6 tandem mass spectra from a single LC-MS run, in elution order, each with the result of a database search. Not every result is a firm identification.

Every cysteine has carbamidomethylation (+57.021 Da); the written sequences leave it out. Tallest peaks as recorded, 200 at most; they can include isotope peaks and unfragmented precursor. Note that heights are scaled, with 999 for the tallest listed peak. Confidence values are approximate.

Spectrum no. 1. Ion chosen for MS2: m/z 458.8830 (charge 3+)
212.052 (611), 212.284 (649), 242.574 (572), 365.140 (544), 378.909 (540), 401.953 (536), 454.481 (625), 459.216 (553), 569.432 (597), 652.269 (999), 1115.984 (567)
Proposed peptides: no confident match

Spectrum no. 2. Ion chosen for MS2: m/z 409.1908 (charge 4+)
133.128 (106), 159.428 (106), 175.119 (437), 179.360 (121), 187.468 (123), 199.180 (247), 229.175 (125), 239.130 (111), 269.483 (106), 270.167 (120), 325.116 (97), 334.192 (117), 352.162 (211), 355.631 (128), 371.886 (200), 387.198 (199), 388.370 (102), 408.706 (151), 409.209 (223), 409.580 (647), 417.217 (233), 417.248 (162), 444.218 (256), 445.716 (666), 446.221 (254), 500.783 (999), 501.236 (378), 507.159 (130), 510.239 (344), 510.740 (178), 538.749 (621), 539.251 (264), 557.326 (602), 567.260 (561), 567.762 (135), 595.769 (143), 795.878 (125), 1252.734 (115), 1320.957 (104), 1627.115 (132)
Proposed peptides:
1) KGGSGGGGGESRDDIER [99%]
Fragment assignments: 175.119 is y(1), 387.198 is b(5), 417.248 is y(3), 444.218 is b(6), 445.716 is y(7) 2+, 446.221 is y(7) 2+ isotope, 501.236 is b(7), 510.239 is y(8) 2+, 510.740 is y(8) 2+ isotope, 538.749 is y(9) 2+, 539.251 is y(9) 2+ isotope, 567.260 is y(10) 2+, 567.762 is y(10) 2+ isotope, 595.769 is y(11) 2+

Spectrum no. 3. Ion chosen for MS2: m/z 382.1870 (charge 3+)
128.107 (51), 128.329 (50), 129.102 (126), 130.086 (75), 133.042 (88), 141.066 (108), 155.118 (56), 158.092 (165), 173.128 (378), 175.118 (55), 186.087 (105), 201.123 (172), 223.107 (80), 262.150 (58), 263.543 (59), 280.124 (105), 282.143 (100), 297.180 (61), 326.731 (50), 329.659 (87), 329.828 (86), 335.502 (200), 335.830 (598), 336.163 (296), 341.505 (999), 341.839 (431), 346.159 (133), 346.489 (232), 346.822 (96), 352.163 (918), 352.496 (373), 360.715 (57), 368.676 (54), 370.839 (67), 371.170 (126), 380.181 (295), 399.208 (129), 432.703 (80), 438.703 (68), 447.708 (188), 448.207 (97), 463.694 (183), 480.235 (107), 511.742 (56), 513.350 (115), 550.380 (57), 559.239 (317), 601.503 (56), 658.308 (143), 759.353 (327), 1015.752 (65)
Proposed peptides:
1) NATVTVCHSR [99%]
Fragment assignments: 133.042 is imm(C(cam)), 158.092 is a(2), 175.118 is y(1), 186.087 is b(2), 262.150 is y(2), 280.124 is y(4) 2+, 329.659 is y(5) 2+, 380.181 is y(6) 2+, 399.208 is y(3), 480.235 is y(8) 2+, 559.239 is y(4), 658.308 is y(5), 759.353 is y(6)

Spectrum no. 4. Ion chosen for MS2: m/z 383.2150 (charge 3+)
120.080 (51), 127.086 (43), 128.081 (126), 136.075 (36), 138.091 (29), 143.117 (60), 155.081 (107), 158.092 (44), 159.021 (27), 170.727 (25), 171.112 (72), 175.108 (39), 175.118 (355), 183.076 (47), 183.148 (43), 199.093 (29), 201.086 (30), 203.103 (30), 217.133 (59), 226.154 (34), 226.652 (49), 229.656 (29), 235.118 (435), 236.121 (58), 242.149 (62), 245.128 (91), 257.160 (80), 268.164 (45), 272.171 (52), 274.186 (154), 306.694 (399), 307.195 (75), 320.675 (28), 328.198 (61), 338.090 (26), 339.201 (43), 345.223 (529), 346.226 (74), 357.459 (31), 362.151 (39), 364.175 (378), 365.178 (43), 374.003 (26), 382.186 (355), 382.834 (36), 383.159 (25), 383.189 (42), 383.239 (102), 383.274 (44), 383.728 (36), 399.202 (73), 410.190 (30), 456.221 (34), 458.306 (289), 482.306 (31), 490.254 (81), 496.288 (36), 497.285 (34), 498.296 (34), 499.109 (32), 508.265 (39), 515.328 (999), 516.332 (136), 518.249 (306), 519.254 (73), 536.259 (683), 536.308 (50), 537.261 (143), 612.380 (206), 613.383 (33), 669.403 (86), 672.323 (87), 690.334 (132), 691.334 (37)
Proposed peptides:
1) HPFPGPGLAVR [99%]
Fragment assignments: 120.080 is imm(F), 127.086 is int PG-CO, 143.117 is int GL-CO, 155.081 is int PG, 158.092 is y(1)-NH3, 171.112 is int GL, 175.118 is y(1), 217.133 is int PF-CO, 229.656 is y(4) 2+, 235.118 is b(2), 236.121 is b(2) isotope, 242.149 is int GLA, 245.128 is int PF, 257.160 is y(2)-NH3, 268.164 is int PGL, 274.186 is y(2), 306.694 is y(6) 2+, 307.195 is y(6) 2+ isotope, 328.198 is y(3)-NH3, 339.201 is int PGLA, 345.223 is y(3), 346.226 is y(3) isotope, 364.175 is b(3)-H2O, 365.178 is b(3)-H2O isotope, 399.202 is int PFPG, 458.306 is y(4), 508.265 is a(5), 515.328 is y(5), 516.332 is y(5) isotope, 518.249 is b(5)-H2O, 519.254 is b(5)-H2O isotope, 536.259 is b(5), 537.261 is b(5) isotope, 612.380 is y(6), 613.383 is y(6) isotope, 669.403 is y(7), 672.323 is b(7)-H2O, 690.334 is b(7), 691.334 is b(7) isotope

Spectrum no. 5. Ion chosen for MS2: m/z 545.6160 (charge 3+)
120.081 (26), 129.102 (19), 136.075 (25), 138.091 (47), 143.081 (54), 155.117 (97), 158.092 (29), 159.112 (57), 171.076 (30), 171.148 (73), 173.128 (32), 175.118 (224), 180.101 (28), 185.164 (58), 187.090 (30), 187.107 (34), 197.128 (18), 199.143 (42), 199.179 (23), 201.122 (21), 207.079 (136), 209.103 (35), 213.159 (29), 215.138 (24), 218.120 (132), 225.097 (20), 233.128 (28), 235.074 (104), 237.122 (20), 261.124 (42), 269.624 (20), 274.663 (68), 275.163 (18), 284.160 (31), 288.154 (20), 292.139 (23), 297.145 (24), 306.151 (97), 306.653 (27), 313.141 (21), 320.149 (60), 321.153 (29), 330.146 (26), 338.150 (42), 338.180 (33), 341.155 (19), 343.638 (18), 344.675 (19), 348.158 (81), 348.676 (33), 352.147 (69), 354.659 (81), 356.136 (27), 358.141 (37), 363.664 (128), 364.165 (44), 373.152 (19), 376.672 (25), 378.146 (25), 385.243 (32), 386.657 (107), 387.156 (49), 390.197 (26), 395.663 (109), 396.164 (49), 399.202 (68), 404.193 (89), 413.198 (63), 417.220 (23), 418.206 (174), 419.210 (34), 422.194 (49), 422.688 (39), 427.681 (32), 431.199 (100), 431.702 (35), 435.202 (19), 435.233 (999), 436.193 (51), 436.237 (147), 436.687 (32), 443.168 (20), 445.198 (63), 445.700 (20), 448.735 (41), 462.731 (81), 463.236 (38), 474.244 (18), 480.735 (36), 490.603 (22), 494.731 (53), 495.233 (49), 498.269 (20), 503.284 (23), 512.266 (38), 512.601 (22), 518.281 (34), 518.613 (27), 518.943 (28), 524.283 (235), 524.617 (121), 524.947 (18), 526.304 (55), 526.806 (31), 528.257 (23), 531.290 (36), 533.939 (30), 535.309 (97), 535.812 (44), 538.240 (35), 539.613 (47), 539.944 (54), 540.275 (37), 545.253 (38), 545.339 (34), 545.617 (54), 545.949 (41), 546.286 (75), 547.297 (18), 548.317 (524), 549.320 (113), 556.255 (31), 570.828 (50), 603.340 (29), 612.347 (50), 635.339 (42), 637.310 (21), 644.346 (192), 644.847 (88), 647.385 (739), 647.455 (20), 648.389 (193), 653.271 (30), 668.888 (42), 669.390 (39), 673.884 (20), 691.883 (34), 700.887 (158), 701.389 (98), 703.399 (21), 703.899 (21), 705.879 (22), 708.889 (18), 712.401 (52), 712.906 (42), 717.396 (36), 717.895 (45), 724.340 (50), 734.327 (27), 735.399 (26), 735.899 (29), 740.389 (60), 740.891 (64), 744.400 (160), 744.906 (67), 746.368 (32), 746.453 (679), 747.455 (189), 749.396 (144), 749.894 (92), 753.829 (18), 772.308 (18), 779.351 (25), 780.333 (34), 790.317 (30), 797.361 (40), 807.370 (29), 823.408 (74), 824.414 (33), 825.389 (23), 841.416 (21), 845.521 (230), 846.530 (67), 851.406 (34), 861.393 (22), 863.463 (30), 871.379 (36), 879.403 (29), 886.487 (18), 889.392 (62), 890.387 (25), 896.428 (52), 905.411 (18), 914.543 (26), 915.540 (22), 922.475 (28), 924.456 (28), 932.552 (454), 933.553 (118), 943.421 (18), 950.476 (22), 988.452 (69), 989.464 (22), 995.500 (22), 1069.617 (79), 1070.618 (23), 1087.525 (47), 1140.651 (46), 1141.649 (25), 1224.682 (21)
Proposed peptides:
1) M(ox)SIM(ox)AHSVVVLPYR [99%]
Fragment assignments: 136.075 is imm(Y), 158.092 is y(1)-NH3, 159.112 is int SV-CO, 171.076 is b(2)-CH4SO, 171.148 is int VV-CO, 173.128 is int SI-CO, 175.118 is y(1), 185.164 is int VL-CO, 187.107 is int SV, 199.143 is int VV, 201.122 is int SI, 207.079 is a(2), 209.103 is int AH, 213.159 is int VL, 218.120 is y(3) 2+, 225.097 is int HS, 235.074 is b(2), 261.124 is int IM(ox), 274.663 is y(4) 2+, 275.163 is y(4) 2+ isotope, 284.160 is b(3)-CH4SO, 330.146 is b(3)-H2O, 338.180 is y(2), 348.158 is b(3), 352.147 is b(6) 2+, 356.136 is int M(ox)AH, 385.243 is int SVVV, 386.657 is b(7)-H2O 2+, 387.156 is b(7)-H2O 2+ isotope, 395.663 is b(7) 2+, 396.164 is b(7) 2+ isotope, 417.220 is y(3)-H2O, 418.206 is y(3)-NH3, 419.210 is y(3)-NH3 isotope, 435.233 is y(3), 436.193 is b(8)-H2O 2+, 436.237 is y(3) isotope, 443.168 is int M(ox)AHS, 445.198 is b(8) 2+, 445.700 is b(8) 2+ isotope, 494.731 is b(9) 2+, 495.233 is b(9) 2+ isotope, 524.283 is p-CH4SO 3+, 524.617 is p-CH4SO 3+ isotope, 524.947 is p-CH4SO 3+ 2nd isotope, 526.304 is y(9)-H2O 2+, 526.806 is y(9)-H2O 2+ isotope, 531.290 is y(4)-NH3, 535.309 is y(9) 2+, 535.812 is y(9) 2+ isotope, 539.613 is p-H2O 3+, 539.944 is p-NH3 3+, 540.275 is p-NH3 3+ isotope, 545.617 is p 3+, 545.949 is p 3+ isotope, 546.286 is p 3+ 2nd isotope, 548.317 is y(4), 549.320 is y(4) isotope, 570.828 is y(10) 2+, 612.347 is y(11)-CH4SO 2+, 635.339 is y(11)-H2O 2+, 644.346 is y(11) 2+, 644.847 is y(11) 2+ isotope, 647.385 is y(5), 648.389 is y(5) isotope, 668.888 is y(12)-CH4SO 2+, 669.390 is y(12)-CH4SO 2+ isotope, 691.883 is y(12)-H2O 2+, 700.887 is y(12) 2+, 701.389 is y(12) 2+ isotope, 712.401 is y(13)-CH4SO 2+, 712.906 is y(13)-CH4SO 2+ isotope, 735.399 is y(13)-H2O 2+, 735.899 is y(13)-H2O 2+ isotope, 744.400 is y(13) 2+, 744.906 is y(13) 2+ isotope, 746.453 is y(6), 747.455 is y(6) isotope, 772.308 is b(7)-H2O, 790.317 is b(7), 825.389 is b(8)-CH4SO, 845.521 is y(7), 846.530 is y(7) isotope, 861.393 is a(8), 871.379 is b(8)-H2O, 889.392 is b(8), 890.387 is b(8) isotope, 914.543 is y(8)-H2O, 915.540 is y(8)-H2O isotope, 924.456 is b(9)-CH4SO, 932.552 is y(8), 933.553 is y(8) isotope, 988.452 is b(9), 989.464 is b(9) isotope, 1069.617 is y(9), 1070.618 is y(9) isotope, 1087.525 is b(10), 1140.651 is y(10), 1141.649 is y(10) isotope

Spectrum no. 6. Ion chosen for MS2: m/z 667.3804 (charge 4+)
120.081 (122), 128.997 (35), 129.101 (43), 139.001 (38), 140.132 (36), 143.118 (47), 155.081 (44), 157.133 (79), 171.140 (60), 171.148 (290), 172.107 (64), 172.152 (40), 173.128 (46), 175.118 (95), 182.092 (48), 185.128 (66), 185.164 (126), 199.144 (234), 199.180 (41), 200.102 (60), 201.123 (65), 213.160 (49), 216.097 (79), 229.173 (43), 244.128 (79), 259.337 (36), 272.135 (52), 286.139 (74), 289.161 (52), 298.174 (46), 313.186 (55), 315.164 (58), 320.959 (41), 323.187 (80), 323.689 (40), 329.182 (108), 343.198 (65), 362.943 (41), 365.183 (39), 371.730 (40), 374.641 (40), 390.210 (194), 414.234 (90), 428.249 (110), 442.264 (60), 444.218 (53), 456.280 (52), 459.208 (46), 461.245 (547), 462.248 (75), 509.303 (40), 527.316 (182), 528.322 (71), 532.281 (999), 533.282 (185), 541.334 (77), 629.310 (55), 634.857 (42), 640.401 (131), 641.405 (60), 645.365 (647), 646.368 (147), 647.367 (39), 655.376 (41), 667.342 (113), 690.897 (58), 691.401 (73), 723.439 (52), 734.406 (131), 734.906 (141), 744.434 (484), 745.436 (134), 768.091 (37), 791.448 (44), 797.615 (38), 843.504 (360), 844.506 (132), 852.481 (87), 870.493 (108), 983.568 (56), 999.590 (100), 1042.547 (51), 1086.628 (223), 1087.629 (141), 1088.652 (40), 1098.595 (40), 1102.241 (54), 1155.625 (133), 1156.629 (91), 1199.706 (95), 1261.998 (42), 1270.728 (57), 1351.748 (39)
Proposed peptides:
1) VVSQLLTELDGIQALSGVVVIAATNR [99%]
Fragment assignments: 157.133 is int AL-CO, 171.148 is a(2), 172.107 is int QA-CO, 172.152 is a(2) isotope, 173.128 is int LS-CO, 175.118 is y(1), 185.128 is int AL, 185.164 is int VI-CO, 199.144 is b(2), 200.102 is int QA, 201.123 is int LS, 213.160 is int VI, 216.097 is int SQ, 244.128 is int SGV, 272.135 is y(2)-NH3, 286.139 is int LDG, 289.161 is y(2), 313.186 is int IQA, 315.164 is int VSQ, 323.187 is y(6) 2+, 323.689 is y(6) 2+ isotope, 329.182 is int SQL, 343.198 is int SGVV, 390.210 is y(3), 414.234 is b(4), 428.249 is int VSQL, 442.264 is int SQLL, 444.218 is y(4)-NH3, 456.280 is int QLLT, 459.208 is int TELD, 461.245 is y(4), 462.248 is y(4) isotope, 509.303 is b(5)-H2O, 527.316 is b(5), 528.322 is b(5) isotope, 532.281 is y(5), 533.282 is y(5) isotope, 640.401 is b(6), 641.405 is b(6) isotope, 645.365 is y(6), 646.368 is y(6) isotope, 647.367 is y(6) 2nd isotope, 690.897 is y(14)-H2O 2+, 691.401 is y(14)-H2O 2+ isotope, 723.439 is b(7)-H2O, 744.434 is y(7), 745.436 is y(7) isotope, 843.504 is y(8), 844.506 is y(8) isotope, 852.481 is b(8)-H2O, 870.493 is b(8), 983.568 is b(9), 999.590 is y(10), 1086.628 is y(11), 1087.629 is y(11) isotope, 1098.595 is b(10), 1155.625 is b(11), 1156.629 is b(11) isotope, 1199.706 is y(12)

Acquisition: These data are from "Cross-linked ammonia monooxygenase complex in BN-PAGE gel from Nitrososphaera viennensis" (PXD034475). Source organism: Nitrososphaera viennensis EN76. Membranes from ultracentrifugation, DDM extraction, BN-PAGE; AMO band cut and cross-linked in-gel with DSSO, trypsin digestion; nano-LC (UltiMate 3000 RSLC) on Q Exactive HF-X, with or without FAIMS at CV -40/-55/-70 V. Sample details: strain: EN76; material: membrane protein complex (ammonia monooxygenase band); treatment: DSSO cross-linking; medium: freshwater medium with ammonium chloride and pyruvate, continuous culture; extract: DDM membrane extract, BN-PAGE band 7. The digestion used trypsin. Ion dissociation was performed by HCD.